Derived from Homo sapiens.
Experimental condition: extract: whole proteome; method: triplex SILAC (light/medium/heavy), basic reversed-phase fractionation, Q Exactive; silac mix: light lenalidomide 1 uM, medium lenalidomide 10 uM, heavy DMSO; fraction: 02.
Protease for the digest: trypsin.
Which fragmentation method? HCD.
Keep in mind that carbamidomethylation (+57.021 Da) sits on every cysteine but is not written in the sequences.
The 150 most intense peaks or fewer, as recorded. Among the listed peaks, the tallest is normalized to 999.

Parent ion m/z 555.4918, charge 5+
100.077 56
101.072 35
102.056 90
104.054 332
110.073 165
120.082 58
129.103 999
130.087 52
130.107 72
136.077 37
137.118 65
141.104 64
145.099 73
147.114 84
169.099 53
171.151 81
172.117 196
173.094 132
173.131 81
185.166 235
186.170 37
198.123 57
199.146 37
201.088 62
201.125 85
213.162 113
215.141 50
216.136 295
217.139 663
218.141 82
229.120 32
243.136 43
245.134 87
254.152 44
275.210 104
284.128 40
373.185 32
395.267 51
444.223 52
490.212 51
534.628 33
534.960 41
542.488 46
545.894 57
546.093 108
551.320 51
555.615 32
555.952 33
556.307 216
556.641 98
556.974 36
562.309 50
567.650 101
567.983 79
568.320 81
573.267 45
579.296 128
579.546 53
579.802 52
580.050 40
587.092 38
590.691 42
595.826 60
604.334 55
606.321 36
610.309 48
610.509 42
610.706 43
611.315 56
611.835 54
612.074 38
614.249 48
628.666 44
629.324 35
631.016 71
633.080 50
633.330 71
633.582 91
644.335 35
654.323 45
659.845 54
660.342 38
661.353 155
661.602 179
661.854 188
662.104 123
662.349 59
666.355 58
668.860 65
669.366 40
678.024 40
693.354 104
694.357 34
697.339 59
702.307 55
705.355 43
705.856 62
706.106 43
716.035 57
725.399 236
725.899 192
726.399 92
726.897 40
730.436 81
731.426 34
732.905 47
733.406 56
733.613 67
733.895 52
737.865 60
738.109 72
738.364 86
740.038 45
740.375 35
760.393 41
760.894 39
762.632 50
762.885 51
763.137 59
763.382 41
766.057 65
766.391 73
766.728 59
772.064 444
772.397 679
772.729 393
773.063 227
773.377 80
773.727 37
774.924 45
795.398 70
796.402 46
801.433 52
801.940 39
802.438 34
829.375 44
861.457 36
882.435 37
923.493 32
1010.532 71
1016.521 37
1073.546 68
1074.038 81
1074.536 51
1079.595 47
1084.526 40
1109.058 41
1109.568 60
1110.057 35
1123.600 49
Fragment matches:
- 147.114: y(1) +K
- 275.210: y(2) +K
- 551.320: y(4) +FE
- 666.355: y(5) +D
- 795.398: y(6) +E
- 923.493: y(7) +K
- 1010.532: y(8) +S
- 1123.600: y(9) +L
- 562.309: y(9)^2
- 611.835: y(10)^2 +V
- 732.905: y(12)^2 +EL
- 801.433: y(13)^2 +H
- 534.628: y(13)^3
- 567.650: y(14)^3 +V
- 1073.546: y(18)^2
- 716.035: y(18)^3
- 1109.058: y(19)^2 +A
- 772.064: y(20)^3 +P
- 245.134: b(2) +MI
- 129.103: y(1)-H2O
- 130.087: y(1)-NH3
- 611.315: b(6)-NH3
- 217.139: a(2)
- 284.128: internal-PAD
- 614.249: internal-PADSQD
- 101.072: imm(Q)
- 102.056: imm(E)
- 104.054: imm(M)
- 110.073: imm(H)
- 120.082: imm(F)
- 130.107: y(1)-H2O iso1
- 218.141: a(2) iso1
- 534.960: y(13)^3 iso1
- 567.983: y(14)^3 iso1
- 568.320: y(14)^3 iso2
- 733.406: y(12)^2 iso1
- 772.397: y(20)^3 iso1
- 772.729: y(20)^3 iso2
- 773.063: y(20)^3 iso3
- 796.402: y(6) iso1
- 801.940: y(13)^2 iso1
- 802.438: y(13)^2 iso2
- 1109.568: y(19)^2 iso1
First choice: MISKPADSQDVHELVLSKEDFEKK (confident, 99%)
PTMs: none; Chemical formula: C121H197N31O41S; Calculated monoisotopic mass: 2772.4004 Da; Mass error: +8.0 ppm; Measured neutral mass: 2772.423 Da; Stretches of unproven order: M1-I2, S3-K4, D7-D10, E13-L14, F21-E22